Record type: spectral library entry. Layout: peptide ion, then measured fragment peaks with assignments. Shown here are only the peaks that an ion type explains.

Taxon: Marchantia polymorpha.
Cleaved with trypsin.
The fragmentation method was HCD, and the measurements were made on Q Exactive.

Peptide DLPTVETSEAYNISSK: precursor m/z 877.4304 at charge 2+
102.054 0.16 = E immonium
129.102 0.21 = y1-H2O
136.076 0.30 = Y immonium
201.124 0.75 = a2
234.145 0.30 = y2
321.178 0.57 = y3
409.208 0.63 = b4-H2O
427.219 0.59 = b4
508.279 0.22 = b5-H2O
548.306 0.35 = y5
711.373 0.24 = y6
763.368 0.76 = y14(2+)
763.874 1.00 = y14(2+)+i
782.404 0.31 = y7
998.476 0.55 = y9
1099.531 0.81 = y10
1228.553 0.67 = y11
1327.626 0.33 = y12
Assignment confidence: 0.99

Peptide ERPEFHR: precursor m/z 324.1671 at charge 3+
102.056 0.14 = a1
110.072 0.32 = H immonium
112.087 0.11 = R-NH3 immonium
120.081 1.00 = F immonium
129.112 0.01 = R immonium
134.575 0.02 = b2-H2O(2+)
156.593 0.23 = y2(2+)
157.109 0.04 = y1-H2O
158.093 0.04 = y1-NH3
175.120 0.50 = y1
199.109 0.08 = int PE-CO
209.094 0.03 = int PE-H2O
227.103 0.08 = int PE
230.127 0.12 = y3(2+)
247.622 0.02 = b4-H2O(2+)
254.162 0.04 = int RP
257.141 0.02 = int FH-CO
268.141 0.23 = b2-H2O
269.124 0.28 = b2-NH3
281.154 0.03 = y6(3+)
285.136 0.04 = int FH
285.644 0.03 = y4-H2O(2+)
286.152 0.19 = b2
294.167 0.06 = y2-H2O
295.149 0.05 = y2-NH3
312.180 0.48 = y2
318.164 0.08 = parent-H2O(3+)
343.175 0.09 = y5(2+)
365.194 0.11 = b3-H2O
383.202 0.05 = b3
398.689 0.02 = b6(2+)
421.228 0.04 = y6(2+)
459.247 0.17 = y3
484.253 0.10 = a4
494.238 0.09 = b4-H2O
512.248 0.22 = b4
570.279 0.06 = y4-H2O
588.290 0.06 = y4
631.321 0.02 = a5
641.303 0.01 = b5-H2O
659.313 0.02 = b5
685.342 0.02 = y5
Assignment confidence: 0.99

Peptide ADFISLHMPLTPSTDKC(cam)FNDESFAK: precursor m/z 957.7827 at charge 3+
110.072 0.14 = H immonium
120.081 1.00 = F immonium
129.102 0.48 = y1-H2O
130.086 0.15 = y1-NH3
147.113 0.22 = y1
159.078 0.04 = a2
183.149 0.07 = int PL-CO
185.093 0.04 = int PS
187.072 0.07 = b2
200.141 0.06 = y2-H2O
201.124 0.07 = y2-NH3
211.144 0.09 = int PL
215.141 0.05 = int LT
218.150 0.21 = y2
233.165 0.10 = int FI-CO
244.129 0.07 = int DK
251.153 0.05 = int LH
261.162 0.06 = int FI
269.107 0.21 = int HM
306.148 0.04 = a3
312.192 0.07 = int PLT
334.140 0.43 = b3
338.182 0.15 = int SLH
365.218 0.09 = y3
382.191 0.07 = int LHM
401.170 0.12 = int PSTD
419.232 0.06 = a4
447.225 0.08 = b4
452.251 0.15 = y4
469.224 0.11 = int SLHM
516.244 0.18 = b5-H2O
529.262 0.08 = int PSTDK
534.255 0.11 = b5
563.291 0.05 = b10(2+)
581.292 0.17 = y5
623.284 0.13 = y10(2+)
629.327 0.08 = b6-H2O
647.340 0.09 = b6
731.321 0.04 = y12(2+)
731.827 0.05 = y12(2+)+i
756.407 0.09 = a7
784.402 0.25 = b7
810.370 0.07 = y7
814.859 0.04 = y14-NH3(2+)
823.362 0.36 = y14(2+)
873.888 0.11 = y15(2+)
895.761 0.10 = y23(3+)
896.099 0.23 = y23(3+)+i
915.443 0.31 = b8
951.776 0.04 = parent-H2O(3+)
952.119 0.11 = parent-NH3(3+)
978.955 0.44 = y17(2+)
1031.481 0.04 = b18(2+)
1044.477 0.14 = y18(2+)
1044.983 0.21 = y18(2+)+i
1113.003 0.16 = y19(2+)
1113.508 0.29 = y19(2+)+i
1117.466 0.16 = y9
1125.587 0.10 = b10
1169.545 0.05 = y20(2+)
1208.626 0.08 = b11-H2O
1213.070 0.11 = y21(2+)
1226.622 0.10 = b11
1245.570 0.08 = y10
1645.714 0.06 = y14
Assignment confidence: 0.99

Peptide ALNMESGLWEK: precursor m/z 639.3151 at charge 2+
102.055 0.05 = E immonium
104.053 0.06 = M immonium
129.103 0.14 = y1-H2O
130.087 0.04 = y1-NH3
143.118 0.02 = int GL-CO
147.113 0.12 = y1
157.134 1.00 = a2
159.092 0.10 = W immonium
171.113 0.02 = int GL
185.129 0.47 = b2
200.141 0.02 = int LN-CO
218.096 0.11 = int NM-CO
228.134 0.12 = int LN
246.091 0.11 = int NM
258.145 0.09 = y2-H2O
261.091 0.03 = int ME
276.155 0.09 = y2
299.172 0.33 = b3
316.130 0.03 = int WE
375.134 0.05 = int NME
387.188 0.02 = int ESGL
444.221 0.02 = y3-H2O
462.234 0.21 = y3
486.236 0.02 = int GLWE
575.317 0.03 = y4
701.365 0.02 = y6-H2O
719.373 0.36 = y6
830.405 0.09 = y7-H2O
848.416 0.33 = y7
979.456 0.22 = y8
1076.469 0.09 = y9-NH3
1093.502 0.26 = y9
Assignment confidence: 0.99